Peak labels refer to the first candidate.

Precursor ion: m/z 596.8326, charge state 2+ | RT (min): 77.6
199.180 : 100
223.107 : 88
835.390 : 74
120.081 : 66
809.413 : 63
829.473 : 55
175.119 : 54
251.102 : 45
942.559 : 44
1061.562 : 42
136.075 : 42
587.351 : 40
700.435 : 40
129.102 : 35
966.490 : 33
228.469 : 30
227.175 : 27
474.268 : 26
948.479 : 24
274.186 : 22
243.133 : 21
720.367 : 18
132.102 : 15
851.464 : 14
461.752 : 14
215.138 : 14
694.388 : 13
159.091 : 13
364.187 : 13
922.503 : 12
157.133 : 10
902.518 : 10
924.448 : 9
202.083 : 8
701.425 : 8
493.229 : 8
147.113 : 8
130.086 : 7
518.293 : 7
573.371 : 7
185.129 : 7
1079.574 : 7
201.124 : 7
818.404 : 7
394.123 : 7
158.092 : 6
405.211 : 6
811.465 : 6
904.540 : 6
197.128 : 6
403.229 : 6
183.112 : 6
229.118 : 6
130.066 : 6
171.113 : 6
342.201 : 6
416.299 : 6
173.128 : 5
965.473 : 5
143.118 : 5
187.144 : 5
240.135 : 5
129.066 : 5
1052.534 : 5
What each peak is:
* 175.119 = y1
* 274.186 = y2
* 403.229 = y3
* 474.268 = y4
* 587.351 = y5
* 700.435 = y6
* 829.473 = y7
* 942.559 = y8
* 251.102 = b2
* 364.187 = b3
* 493.229 = b4
* 158.092 = y1-NH3
* 811.465 = y7-H2O
* 223.107 = a2
* 136.075 = immonium Y
Suggested sequence: SYLEILAEVR [very high]
Calculated monoisotopic mass: 1191.6499 Da
Bond coverage: 8 of 9
Protein: U11/U12 small nuclear ribonucleoprotein 48 kDa protein (SNRNP48, Q6IEG0)
Taxon: Homo sapiens
Measured neutral mass: 1191.651 Da

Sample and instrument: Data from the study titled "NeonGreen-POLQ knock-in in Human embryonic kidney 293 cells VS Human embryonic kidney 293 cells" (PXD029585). Species of origin: Homo sapiens. The sample: strain: HEK-293T; material: nuclear extract; extract: mNeonGreen-Trap immunoprecipitation. Protein digestion was performed with trypsin. Spectra from Orbitrap Exploris 480, fragmentation method HCD.